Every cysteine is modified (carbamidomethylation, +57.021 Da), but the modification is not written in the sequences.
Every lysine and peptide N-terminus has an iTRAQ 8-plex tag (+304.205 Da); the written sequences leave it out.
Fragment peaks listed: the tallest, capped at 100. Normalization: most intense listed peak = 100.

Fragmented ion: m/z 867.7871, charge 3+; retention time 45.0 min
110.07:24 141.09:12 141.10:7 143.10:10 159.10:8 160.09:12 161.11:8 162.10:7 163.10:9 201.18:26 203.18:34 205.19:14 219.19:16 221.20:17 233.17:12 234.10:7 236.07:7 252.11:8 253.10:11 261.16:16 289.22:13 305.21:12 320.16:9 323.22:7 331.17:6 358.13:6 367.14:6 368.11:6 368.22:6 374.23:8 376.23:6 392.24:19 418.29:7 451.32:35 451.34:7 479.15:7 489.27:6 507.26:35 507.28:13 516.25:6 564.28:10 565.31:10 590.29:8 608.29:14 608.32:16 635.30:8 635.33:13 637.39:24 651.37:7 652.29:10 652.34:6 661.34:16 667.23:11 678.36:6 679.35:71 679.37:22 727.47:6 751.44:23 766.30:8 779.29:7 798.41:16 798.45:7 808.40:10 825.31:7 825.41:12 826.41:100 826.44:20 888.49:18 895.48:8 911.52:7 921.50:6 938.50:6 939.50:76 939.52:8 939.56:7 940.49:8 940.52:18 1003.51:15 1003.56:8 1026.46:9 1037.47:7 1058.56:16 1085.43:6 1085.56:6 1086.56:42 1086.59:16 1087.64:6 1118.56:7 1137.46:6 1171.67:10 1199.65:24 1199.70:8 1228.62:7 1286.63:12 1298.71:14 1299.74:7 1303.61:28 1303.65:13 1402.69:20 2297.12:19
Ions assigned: 451.32 (y1), 637.39 (y2), 751.44 (y3), 376.23 (y3^2), 888.49 (y4), 1003.51 (y5), 1118.56 (y6), 1303.65 (y8), 1402.69 (y9), 392.24 (b1), 507.26 (b2), 608.32 (b3), 679.35 (b4), 826.41 (b5), 939.50 (b6), 1086.59 (b7), 1199.65 (b8), 1298.71 (b9), 1228.62 (y7-18), 1286.63 (y8-17), 661.34 (b4-18), 808.40 (b5-18), 921.50 (b6-18), 261.16 (internal FL), 320.16 (internal TAF), 368.11 (internal DDH), 110.07 (imm(H)), 305.21 (tag ion)
Proposed peptides:
#1 SDTAFLFLVGQDDHNWK | 0.99
Modified residues: only the fixed ones; Molecular formula: C105[13C]14H177N29[15N]2O34; Explained intensity: 46%; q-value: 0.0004

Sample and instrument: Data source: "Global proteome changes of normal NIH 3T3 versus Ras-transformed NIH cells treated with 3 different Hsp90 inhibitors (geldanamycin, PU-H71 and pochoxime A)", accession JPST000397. Sample species: Mus musculus. The sample: material: cultured fibroblast cells; time: 24 h treatment; medium: DMEM with 10% fetal bovine serum; mixed in run: normal NIH-3T3 and Ras-transformed NIH-3T3 cells treated with vehicle (DMSO), geldanamycin, PU-H71 or pochoxime A. The sample was digested using trypsin. Recorded on TripleTOF 5600.